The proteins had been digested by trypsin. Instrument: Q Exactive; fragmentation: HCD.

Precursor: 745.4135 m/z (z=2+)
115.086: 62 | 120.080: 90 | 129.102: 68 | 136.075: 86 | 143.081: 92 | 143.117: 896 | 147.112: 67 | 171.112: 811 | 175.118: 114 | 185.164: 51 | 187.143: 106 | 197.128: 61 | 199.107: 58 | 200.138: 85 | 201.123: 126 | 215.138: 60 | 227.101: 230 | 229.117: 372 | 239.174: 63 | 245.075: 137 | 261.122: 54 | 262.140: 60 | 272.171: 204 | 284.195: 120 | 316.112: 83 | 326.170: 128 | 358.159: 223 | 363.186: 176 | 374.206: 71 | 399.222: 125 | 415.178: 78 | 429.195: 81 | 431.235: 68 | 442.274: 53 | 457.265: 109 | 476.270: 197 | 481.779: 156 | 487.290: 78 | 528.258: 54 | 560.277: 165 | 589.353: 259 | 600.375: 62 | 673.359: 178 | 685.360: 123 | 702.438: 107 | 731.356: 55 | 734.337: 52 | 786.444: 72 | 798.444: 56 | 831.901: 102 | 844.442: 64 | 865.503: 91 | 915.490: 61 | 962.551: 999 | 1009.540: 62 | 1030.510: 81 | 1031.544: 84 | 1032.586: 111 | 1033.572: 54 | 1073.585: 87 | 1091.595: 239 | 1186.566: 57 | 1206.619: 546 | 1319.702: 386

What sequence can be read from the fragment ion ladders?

A neutral mass of 1488.812 Da follows from the precursor at m/z 745.4135 with charge 2+.

The y ions, taken from the C-terminus, build up from water plus a proton (19.018):
y1 147.112: +128.094 = K
y2 262.140: +115.028 = D
y3 363.186: +101.046 = T
y4 476.270: +113.084 = L/I
y5 589.353: +113.083 = L/I
y6 702.438: +113.085 = L/I
y7 865.503: +163.065 = Y
y8 962.551: +97.048 = P
y9 1091.595: +129.044 = E
y10 1206.619: +115.024 = D
y11 1319.702: +113.083 = L/I
Delta (MH+ - last y): 170.12 = a gap, perhaps A + V, or G + L/I

b series (read from the N-terminus; start 1.007, a proton):
b2 171.112: +170.105 = a gap, perhaps A + V, or G + L/I
b3 284.195: +113.083 = L/I
b4 399.222: +115.027 = D

So far the sequence reads [gap 170.105]LDEPYLLLTDK, with masses in place of the unread parts. L is written for L/I.

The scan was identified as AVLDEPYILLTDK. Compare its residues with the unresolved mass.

Gap 170.105 -> AV (170.106)
Total: 1488.808 Da calculated, 1488.812 Da from the precursor.

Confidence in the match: very high
Explained peaks: y(1) +K = 147.112, y(2) +D = 262.140, y(3) +T = 363.186, y(4) +L = 476.270, y(5) +L = 589.353, y(6) +I = 702.438, y(7) +Y = 865.503, y(8) +P = 962.551, y(8)^2 = 481.779, y(9) +E = 1091.595, y(10) +D = 1206.619, y(11) +L = 1319.702, b(2) +AV = 171.112, b(3) +L = 284.195, b(4) +D = 399.222, y(1)-H2O = 129.102, y(9)-H2O = 1073.585, a(2) = 143.117, internal-LT-CO = 187.143, internal-LT-H2O = 197.128, internal-EP-CO = 199.107, internal-LD-CO = 201.123, internal-LT = 215.138, internal-EP = 227.101, internal-LD = 229.117, internal-DE = 245.075, internal-PY = 261.122, internal-LDE = 358.159, internal-PYI = 374.206, internal-PYIL = 487.290, internal-PYILL = 600.375, immonium Y = 136.075